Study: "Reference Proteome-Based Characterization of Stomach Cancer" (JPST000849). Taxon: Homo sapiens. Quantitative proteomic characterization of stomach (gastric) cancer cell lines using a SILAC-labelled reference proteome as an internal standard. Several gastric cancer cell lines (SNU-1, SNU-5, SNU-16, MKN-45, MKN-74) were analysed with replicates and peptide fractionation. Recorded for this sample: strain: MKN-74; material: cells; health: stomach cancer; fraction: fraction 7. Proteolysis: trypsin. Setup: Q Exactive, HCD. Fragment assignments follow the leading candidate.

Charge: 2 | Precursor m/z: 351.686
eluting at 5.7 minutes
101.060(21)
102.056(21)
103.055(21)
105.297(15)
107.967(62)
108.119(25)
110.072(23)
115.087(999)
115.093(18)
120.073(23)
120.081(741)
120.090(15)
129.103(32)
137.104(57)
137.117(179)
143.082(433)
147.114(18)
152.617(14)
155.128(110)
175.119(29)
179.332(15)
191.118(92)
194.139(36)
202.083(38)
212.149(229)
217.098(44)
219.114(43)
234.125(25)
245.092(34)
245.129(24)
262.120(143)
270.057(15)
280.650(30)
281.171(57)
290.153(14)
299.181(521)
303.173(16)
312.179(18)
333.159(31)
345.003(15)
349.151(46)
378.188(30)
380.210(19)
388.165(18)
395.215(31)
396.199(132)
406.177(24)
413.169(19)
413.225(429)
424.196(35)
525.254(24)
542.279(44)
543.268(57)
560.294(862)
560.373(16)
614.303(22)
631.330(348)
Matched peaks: 115.087 [a2], 560.294 [y5], 120.081 [Imm-F], 299.181 [y3], 143.082 [b2], 413.225 [y4], 631.330 [y6], 212.149 [y2], 137.117 [y1-H2O], 262.120 [internal FN], 396.199 [y4-NH3], 155.128 [y1], 191.118 [internal AF-CO], 543.268 [y5-NH3], 281.171 [y3-H2O], 349.151 [internal FNS], 542.279 [y5-H2O], 219.114 [internal AF], 202.083 [internal NS], 194.139 [y2-H2O], 333.159 [internal AFN], 395.215 [y4-H2O], 280.650 [y5++], 234.125 [internal FN-CO], 614.303 [y6-NH3], 290.153 [b3]
Proposed peptide: AAFNSGK[Label:13C(6)15N(2)]
Confidence: very high
Modified residues: a heavy SILAC label on K7; Formula: C24[13C]6H47N7[15N]2O10; Monoisotopic mass: 701.3588 Da; Explained intensity: 88%; Bonds covered: 6 of 6; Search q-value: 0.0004; From protein: Glyceraldehyde-3-phosphate dehydrogenase (GAPDH, P04406); Residues: 21-27; Neutral mass: 701.357 Da; Residues the ladder does not order: none